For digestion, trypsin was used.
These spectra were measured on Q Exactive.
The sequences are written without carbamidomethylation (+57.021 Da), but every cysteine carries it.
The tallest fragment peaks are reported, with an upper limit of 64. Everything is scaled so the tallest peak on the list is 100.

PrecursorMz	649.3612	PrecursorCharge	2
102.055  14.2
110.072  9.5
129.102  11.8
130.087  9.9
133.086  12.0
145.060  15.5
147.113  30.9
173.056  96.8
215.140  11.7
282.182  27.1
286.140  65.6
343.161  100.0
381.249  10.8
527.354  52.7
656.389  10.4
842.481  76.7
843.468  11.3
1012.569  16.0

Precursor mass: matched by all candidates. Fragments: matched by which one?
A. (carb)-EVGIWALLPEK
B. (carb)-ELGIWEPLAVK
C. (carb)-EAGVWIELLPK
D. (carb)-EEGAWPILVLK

The answer is B. b and y ions matched to peaks: 2 for A, 8 for B, 2 for C and 2 for D.

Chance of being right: 90%
Annotated peaks: 102.055 (imm(E)); 129.102 (y1-H2O); 130.087 (y1-NH3); 145.060 (a1); 147.113 (y1); 173.056 (b1); 282.182 (internal-PLA); 286.140 (b2); 343.161 (b3); 381.249 (internal-PLAV); 527.354 (y5); 656.389 (y6); 842.481 (y7); 1012.569 (y9)